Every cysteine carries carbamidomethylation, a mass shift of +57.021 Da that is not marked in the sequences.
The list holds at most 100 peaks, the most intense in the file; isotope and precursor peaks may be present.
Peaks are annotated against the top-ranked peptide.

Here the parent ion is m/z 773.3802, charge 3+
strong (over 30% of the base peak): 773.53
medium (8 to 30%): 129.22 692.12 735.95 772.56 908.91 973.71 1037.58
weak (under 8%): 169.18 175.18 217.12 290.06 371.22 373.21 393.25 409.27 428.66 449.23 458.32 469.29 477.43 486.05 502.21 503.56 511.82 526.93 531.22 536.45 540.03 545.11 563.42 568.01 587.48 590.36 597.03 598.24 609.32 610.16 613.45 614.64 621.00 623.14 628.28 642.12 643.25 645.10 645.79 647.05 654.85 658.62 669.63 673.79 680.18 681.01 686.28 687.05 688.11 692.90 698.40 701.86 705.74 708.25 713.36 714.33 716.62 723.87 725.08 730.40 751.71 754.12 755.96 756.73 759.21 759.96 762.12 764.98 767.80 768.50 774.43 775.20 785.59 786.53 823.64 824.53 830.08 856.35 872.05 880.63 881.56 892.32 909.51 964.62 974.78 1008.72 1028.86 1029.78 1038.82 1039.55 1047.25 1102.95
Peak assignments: y1 +R = 175.18; y8 = 785.59; y9 +A = 856.35; y12++ +RNE = 628.28; y13++ +F = 701.86; y14++ +N = 759.21; y15++ +E = 823.64; y16++ +N = 880.63; y16+++ = 587.48; y17++ +G = 908.91; y18++ +E = 973.71; y19++ +K = 1037.58; y19+++ = 692.12; y20++ +M = 1102.95; y20+++ = 735.95; b3 +LMK = 373.21; b4 +E = 502.21; a2 = 217.12; y8 13C = 786.53
What it could be:
- LMKEGNENFRNEAPSLAANGR [high]
Modified residues: none | Elemental formula: C96H156N32O33S | Mass error: -2.0 ppm | Backbone bonds with an ion: 12 of 20 | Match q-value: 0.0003 | Observed mass: 2317.119 Da | Order not fixed by the main ion series: R10-E12, P14-G20

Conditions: The specimen is from Methylorubrum extorquens PA1. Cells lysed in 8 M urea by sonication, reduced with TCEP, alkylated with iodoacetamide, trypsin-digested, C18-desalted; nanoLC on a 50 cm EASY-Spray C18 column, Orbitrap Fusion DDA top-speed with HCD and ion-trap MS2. Experimental condition: strain: PA1; material: bacterial cells. Digestion was done with trypsin. Peptides were fragmented with HCD and the spectra were recorded on Orbitrap Fusion. Fragment masses are of low resolution, good to about 0.5 m/z.